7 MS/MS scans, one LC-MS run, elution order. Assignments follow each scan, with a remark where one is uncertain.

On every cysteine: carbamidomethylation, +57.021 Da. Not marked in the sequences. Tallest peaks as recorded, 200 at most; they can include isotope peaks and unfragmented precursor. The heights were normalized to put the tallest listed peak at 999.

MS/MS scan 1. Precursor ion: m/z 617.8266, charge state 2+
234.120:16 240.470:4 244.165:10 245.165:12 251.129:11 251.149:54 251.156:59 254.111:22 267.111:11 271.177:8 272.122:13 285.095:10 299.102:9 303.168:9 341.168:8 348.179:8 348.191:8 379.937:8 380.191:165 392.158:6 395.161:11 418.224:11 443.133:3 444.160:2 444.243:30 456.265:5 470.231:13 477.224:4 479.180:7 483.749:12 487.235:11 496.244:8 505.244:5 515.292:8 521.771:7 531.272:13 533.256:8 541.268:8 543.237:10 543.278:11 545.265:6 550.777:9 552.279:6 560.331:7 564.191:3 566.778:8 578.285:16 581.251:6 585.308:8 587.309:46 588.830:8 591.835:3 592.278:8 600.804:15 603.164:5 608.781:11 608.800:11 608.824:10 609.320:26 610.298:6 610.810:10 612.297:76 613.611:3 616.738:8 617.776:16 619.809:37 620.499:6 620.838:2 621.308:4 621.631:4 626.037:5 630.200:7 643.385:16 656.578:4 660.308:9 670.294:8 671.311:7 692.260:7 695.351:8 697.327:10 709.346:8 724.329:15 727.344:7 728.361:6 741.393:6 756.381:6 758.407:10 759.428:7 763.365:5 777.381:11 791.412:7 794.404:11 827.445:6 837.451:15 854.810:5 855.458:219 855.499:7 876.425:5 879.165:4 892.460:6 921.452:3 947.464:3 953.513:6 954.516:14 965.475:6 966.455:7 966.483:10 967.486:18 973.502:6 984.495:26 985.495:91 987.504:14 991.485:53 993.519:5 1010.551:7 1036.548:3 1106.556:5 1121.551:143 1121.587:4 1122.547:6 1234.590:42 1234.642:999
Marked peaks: 244.165 = y2 +PK; 444.243 = y4 +EA; 643.385 = y6 +KA; 758.407 = y7 +D; 855.458 = y8 +P; 984.495 = y9 +E; 1121.551 = y10 +H; 251.149 = b2 +LH; 380.191 = b3 +E; 592.278 = b5 +PD; 791.412 = b7 +KA; 991.485 = b9 +EA; 496.244 = b9 2+; 837.451 = y8-H2O; 966.483 = y9-H2O; 483.749 = y9-H2O 2+; 552.279 = y10-H2O 2+; 487.235 = b9-H2O 2+; 608.824 = prec-H2O 2+; 1234.642 = prec; 254.111 = int AEA-H2O; 272.122 = int AEA; 612.297 = int PDKAEA; 1122.547 = y10 iso1
Possible peptides:
* LHEPDKAEAPK | confident
Backbone bonds with an ion: 7 of 10
Measured neutral mass: 1233.639 Da

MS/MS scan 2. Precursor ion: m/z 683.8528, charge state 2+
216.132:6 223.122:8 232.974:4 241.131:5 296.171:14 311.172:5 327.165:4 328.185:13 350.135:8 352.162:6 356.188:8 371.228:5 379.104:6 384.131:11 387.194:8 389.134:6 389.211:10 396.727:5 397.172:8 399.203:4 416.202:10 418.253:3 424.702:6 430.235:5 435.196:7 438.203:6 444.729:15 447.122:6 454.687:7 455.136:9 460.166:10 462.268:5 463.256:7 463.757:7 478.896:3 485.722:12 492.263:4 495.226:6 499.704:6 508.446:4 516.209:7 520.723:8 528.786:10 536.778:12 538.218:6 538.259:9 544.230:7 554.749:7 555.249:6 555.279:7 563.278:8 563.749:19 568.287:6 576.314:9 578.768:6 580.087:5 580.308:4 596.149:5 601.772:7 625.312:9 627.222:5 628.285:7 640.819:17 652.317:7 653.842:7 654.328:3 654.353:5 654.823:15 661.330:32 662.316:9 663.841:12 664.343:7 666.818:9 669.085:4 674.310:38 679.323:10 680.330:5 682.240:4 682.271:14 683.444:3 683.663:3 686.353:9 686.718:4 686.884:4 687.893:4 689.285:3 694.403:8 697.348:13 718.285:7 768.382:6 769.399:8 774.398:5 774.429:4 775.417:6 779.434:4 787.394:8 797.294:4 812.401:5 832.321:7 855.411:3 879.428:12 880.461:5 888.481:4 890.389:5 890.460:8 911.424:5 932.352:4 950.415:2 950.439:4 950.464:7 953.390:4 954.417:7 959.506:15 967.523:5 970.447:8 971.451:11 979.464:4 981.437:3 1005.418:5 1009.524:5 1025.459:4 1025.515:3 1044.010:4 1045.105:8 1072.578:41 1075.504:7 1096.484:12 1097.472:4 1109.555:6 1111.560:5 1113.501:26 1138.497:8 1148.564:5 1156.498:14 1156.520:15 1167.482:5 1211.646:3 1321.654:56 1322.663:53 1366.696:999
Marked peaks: 580.308 = y4; 1109.555 = y9; 555.279 = y9 2+; 387.194 = b3 +TRE; 674.310 = b6 +TAD; 787.394 = b7 +L; 950.464 = b8 +Y; 563.278 = y4-NH3; 241.131 = b2-NH3; 769.399 = b7-H2O; 1366.696 = prec
Possible peptides:
* TRETADLYLER | possible
Measured neutral mass: 1365.691 Da

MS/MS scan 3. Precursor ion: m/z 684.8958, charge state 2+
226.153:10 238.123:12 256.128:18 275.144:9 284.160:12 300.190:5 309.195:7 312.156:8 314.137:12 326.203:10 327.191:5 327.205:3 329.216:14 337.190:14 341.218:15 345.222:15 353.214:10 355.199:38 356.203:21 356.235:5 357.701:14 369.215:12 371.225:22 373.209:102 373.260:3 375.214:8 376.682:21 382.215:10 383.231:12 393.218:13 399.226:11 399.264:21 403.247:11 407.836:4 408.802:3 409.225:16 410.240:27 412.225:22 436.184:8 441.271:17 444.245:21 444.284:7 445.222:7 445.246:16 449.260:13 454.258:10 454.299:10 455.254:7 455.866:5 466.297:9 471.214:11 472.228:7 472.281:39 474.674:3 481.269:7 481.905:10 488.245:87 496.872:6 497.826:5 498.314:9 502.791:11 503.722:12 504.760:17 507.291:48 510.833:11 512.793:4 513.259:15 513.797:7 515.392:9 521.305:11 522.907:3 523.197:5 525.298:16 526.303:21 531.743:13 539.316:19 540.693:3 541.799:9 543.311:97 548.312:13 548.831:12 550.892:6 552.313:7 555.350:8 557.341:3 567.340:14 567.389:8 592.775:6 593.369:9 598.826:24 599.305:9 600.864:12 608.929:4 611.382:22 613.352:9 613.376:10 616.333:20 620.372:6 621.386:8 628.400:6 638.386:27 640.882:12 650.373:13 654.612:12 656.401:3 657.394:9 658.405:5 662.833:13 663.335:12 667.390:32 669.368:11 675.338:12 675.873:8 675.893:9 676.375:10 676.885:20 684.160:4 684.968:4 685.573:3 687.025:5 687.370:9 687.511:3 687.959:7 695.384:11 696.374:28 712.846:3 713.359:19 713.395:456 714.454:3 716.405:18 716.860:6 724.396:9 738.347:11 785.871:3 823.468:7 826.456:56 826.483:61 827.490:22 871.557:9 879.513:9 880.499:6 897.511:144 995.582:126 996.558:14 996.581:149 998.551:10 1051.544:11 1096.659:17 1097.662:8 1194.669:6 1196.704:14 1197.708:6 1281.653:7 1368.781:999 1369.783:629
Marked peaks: 488.245 = y4; 616.333 = y5 +K; 713.395 = y6 +P; 826.483 = y7 +L; 897.511 = y8 +A; 449.260 = y8 2+; 996.581 = y9 +V; 1196.704 = y11 +TV; 373.209 = b4; 472.281 = b5 +V; 543.311 = b6 +A; 656.401 = b7 +L; 441.271 = b9 2+ +PK; 1194.669 = b12 +PTD; 471.214 = y4-NH3; 599.305 = y5-NH3; 695.384 = y6-H2O; 696.374 = y6-NH3; 879.513 = y8-H2O; 880.499 = y8-NH3; 539.316 = y10-H2O 2+; 256.128 = b3-H2O; 355.199 = b4-H2O; 454.258 = b5-H2O; 525.298 = b6-H2O; 638.386 = b7-H2O; 444.284 = a5; 628.400 = a7; 675.893 = prec-H2O 2+; 676.375 = prec-NH3 2+; 1368.781 = prec; 226.153 = int PK; 300.190 = int TVV; 371.225 = int TVVA; 827.490 = y7 iso1; 1197.708 = y11 iso1; 1369.783 = prec iso1
Possible peptides:
* ATTVVALPKPTDR | confident
Backbone bonds with an ion: 8 of 12
Measured neutral mass: 1367.777 Da

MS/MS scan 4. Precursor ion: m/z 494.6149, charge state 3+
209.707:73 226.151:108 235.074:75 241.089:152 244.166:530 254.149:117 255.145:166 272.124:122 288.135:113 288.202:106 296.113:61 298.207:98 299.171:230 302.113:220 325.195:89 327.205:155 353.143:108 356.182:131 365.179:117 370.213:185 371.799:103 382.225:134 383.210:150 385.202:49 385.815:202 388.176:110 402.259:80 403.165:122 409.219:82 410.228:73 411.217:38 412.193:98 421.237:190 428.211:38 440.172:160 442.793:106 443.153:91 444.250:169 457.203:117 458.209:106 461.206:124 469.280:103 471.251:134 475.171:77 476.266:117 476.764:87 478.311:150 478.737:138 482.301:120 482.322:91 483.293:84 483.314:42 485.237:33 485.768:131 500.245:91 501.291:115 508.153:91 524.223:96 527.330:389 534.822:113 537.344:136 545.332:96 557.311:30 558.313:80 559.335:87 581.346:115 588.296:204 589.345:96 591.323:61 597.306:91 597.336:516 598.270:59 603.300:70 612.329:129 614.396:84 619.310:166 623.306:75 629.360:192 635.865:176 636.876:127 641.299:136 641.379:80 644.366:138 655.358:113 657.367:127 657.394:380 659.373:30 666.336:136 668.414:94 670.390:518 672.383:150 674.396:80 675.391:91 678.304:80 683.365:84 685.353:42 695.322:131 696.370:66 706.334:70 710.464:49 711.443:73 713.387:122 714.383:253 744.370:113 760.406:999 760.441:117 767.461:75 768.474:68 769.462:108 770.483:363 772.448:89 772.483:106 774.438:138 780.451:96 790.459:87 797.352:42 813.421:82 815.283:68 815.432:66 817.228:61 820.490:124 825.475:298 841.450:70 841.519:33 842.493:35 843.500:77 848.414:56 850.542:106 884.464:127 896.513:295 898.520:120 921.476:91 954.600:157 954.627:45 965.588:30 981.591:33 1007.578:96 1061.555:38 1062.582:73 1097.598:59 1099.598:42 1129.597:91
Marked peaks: 244.166 = y2 +PK; 657.394 = y6; 770.483 = y7 +L; 841.519 = y8 +A; 954.600 = y9 +L; 534.822 = y10 2+ +N; 670.390 = y13 2+ +AEA; 623.306 = b7-H2O; 659.373 = b14-H2O 2+
Possible peptides:
* AAAEANLALGKLDPK | probable
Backbone bonds with an ion: 7 of 14
Measured neutral mass: 1480.823 Da

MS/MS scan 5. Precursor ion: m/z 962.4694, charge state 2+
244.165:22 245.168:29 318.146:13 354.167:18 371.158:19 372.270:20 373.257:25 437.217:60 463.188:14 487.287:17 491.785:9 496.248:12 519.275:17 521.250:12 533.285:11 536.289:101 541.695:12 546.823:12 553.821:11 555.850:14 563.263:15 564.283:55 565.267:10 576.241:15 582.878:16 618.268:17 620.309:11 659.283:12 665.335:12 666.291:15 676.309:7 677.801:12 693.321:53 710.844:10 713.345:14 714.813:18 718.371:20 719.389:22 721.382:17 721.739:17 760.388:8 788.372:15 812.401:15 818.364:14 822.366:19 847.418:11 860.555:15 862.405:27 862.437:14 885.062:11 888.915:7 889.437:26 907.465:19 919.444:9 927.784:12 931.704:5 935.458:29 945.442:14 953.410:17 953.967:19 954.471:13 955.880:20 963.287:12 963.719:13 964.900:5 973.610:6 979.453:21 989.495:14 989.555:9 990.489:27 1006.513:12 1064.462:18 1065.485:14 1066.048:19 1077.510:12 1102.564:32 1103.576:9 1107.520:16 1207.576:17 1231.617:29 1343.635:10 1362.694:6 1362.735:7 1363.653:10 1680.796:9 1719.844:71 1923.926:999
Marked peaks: 244.165 = y2 +PK; 487.287 = y4 +DK; 718.371 = y7 +GSS; 847.418 = y8 +E; 989.495 = y10 +AA; 1102.564 = y11 +L; 1231.617 = y12 +E; 1719.844 = y16; 564.283 = b5; 693.321 = b6 +E; 822.366 = b7 +E; 935.458 = b8 +L; 1077.510 = b10 +AA; 1680.796 = b16; 1343.635 = y13-NH3; 536.289 = a5; 953.967 = prec-NH3 2+; 1923.926 = prec; 954.471 = prec-NH3 2+ iso1; 1103.576 = y11 iso1
Possible peptides:
* FGPYVEELAAEGSSDKPK | confident
Backbone bonds with an ion: 9 of 17
Measured neutral mass: 1922.924 Da

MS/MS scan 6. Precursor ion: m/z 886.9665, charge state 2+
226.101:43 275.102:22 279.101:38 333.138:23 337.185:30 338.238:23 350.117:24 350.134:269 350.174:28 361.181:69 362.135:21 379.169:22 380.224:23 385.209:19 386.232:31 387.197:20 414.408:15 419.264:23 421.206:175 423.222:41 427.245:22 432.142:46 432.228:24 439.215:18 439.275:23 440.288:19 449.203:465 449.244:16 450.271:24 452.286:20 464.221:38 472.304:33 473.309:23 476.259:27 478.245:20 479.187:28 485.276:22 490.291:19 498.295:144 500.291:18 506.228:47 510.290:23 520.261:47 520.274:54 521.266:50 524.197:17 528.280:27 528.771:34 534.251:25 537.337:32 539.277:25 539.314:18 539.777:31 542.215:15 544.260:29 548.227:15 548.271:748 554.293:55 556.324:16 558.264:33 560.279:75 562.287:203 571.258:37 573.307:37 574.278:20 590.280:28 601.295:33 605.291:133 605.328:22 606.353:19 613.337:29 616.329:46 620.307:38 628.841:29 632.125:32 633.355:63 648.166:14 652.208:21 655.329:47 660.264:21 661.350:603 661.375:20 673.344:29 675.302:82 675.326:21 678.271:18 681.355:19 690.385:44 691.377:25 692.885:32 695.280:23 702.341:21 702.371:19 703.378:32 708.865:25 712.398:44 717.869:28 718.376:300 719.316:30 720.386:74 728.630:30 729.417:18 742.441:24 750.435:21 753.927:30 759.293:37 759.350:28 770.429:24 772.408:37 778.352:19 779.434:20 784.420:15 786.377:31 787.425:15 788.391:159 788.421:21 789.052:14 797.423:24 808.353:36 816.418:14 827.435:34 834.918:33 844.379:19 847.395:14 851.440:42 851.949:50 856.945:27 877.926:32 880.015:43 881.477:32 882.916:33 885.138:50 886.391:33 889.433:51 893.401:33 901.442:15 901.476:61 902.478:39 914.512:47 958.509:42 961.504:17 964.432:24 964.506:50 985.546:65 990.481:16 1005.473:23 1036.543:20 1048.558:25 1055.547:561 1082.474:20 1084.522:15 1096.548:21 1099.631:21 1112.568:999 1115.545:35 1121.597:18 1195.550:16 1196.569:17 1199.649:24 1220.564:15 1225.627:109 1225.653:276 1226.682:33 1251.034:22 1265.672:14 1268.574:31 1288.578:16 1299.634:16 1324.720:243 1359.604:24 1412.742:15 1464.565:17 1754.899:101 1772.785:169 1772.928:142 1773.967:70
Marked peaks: 361.181 = y3 +GER; 432.228 = y4 +A; 560.279 = y5 +Q; 675.302 = y6 +D; 788.391 = y7 +L; 901.476 = y8 +L; 958.509 = y9 +G; 1055.547 = y10 +P; 528.280 = y10 2+; 1112.568 = y11 +G; 1225.653 = y12 +I; 613.337 = y12 2+; 1324.720 = y13 +V; 712.398 = y14 2+ +V; 851.440 = y16 2+ +YD; 350.134 = b3 +AYD; 449.203 = b4 +V; 548.271 = b5 +V; 661.350 = b6 +I; 718.376 = b7 +G; 985.546 = b10 +PGL; 1412.742 = b14; 797.423 = b8-H2O; 421.206 = a4; 520.274 = a5; 633.355 = a6; 690.385 = a7; 851.949 = y16 2+ iso1; 902.478 = y8 iso1
Possible peptides:
* AYDVVIGPGLLDQAGER | confident
Backbone bonds with an ion: 13 of 16
Measured neutral mass: 1771.918 Da

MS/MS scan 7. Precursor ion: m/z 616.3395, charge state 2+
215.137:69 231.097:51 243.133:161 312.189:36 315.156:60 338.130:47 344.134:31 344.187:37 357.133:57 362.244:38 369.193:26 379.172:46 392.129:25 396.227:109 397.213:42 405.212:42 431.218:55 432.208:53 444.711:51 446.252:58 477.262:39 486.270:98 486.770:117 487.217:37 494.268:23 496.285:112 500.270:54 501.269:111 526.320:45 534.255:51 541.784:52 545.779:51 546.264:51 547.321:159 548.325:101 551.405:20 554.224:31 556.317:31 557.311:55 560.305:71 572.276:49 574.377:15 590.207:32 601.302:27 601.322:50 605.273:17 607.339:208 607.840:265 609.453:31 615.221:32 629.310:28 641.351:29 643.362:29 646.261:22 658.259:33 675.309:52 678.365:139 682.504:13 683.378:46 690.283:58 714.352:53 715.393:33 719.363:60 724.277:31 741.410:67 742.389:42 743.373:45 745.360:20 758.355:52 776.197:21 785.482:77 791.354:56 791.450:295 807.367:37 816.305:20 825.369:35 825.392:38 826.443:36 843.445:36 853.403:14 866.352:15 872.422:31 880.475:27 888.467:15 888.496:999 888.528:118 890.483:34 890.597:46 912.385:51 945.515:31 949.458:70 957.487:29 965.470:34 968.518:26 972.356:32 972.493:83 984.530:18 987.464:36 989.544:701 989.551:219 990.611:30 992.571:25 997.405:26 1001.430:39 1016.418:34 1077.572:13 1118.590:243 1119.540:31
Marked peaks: 547.321 = y4; 678.365 = y5 +M; 791.450 = y6 +L; 396.227 = y6 2+; 888.496 = y7 +P; 989.551 = y8 +T; 1118.590 = y9 +E; 243.133 = b2 +IE; 344.187 = b3 +T; 984.530 = b8; 486.270 = y8-H2O 2+; 486.770 = y8-NH3 2+; 215.137 = a2; 607.339 = prec-H2O 2+; 607.840 = prec-NH3 2+; 231.097 = int ET; 312.189 = int TPL; 641.351 = int PLMWL; 548.325 = y4 iso1
Possible peptides:
* IETPLMWLTK | confident
Backbone bonds with an ion: 7 of 9
Measured neutral mass: 1230.664 Da

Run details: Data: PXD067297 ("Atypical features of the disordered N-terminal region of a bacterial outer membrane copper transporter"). Sample: Caulobacter vibrioides NA1000. Sample details: strain: NA1000; medium: PYE. The protease here was trypsin. The mass spectrometer was timsTOF Pro.